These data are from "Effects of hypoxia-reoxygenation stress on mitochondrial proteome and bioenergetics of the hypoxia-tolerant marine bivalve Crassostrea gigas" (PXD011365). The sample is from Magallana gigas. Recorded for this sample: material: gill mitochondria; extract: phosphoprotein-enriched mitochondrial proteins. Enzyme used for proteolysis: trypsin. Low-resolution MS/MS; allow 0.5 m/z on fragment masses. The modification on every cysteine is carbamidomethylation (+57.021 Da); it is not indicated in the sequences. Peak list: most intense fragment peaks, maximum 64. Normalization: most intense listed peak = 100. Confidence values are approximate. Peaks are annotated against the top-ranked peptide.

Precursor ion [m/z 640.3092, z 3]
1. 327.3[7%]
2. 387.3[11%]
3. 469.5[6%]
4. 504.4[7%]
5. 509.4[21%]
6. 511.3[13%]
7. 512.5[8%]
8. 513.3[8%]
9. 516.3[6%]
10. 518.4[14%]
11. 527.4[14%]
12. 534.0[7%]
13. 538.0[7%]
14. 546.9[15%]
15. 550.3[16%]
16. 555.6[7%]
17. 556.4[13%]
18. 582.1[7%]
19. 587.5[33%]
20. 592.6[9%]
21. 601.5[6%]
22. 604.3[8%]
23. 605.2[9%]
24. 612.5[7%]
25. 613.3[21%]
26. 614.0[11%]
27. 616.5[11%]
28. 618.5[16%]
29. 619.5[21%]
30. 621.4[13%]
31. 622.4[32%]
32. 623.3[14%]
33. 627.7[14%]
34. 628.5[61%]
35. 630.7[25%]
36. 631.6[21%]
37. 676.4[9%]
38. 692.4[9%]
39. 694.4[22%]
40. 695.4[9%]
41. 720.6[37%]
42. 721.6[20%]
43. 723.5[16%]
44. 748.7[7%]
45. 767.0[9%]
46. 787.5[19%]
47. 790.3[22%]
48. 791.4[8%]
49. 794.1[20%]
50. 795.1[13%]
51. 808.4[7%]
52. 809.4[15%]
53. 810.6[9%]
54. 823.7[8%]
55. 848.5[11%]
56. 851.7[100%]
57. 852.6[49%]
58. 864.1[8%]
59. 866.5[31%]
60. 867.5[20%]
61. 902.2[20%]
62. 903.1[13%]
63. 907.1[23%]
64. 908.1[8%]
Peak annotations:
y3 +LVR 387.3
y4 +Y 550.3
y6 +GS 694.4
y7 +D 809.4
y8 +G 866.5
y9^2 +A 469.5
b5 582.1
b7 +LL 808.4
b10^2 +SSA 527.4
b15^2 767.0
b16^2 +L 823.7
y8-H2O 848.5
b7-H2O 790.3
b17-H2O^2 864.1
b12^2 or y12^2 613.3
b14-H2O^2 or y6-H2O 676.4
y7 iso1 810.6
y8 iso1 867.5
Possible identities:
- EEADHLLSSAGDGSYLVR, 99%
PTMs: none
Elemental formula: C81H127N23O31
Precursor mass error: -0.6 ppm
Explained intensity: 23%
Bond coverage: 9 of 17
Residues the ladder does not order: E1-H5, G13-S14, V17-R18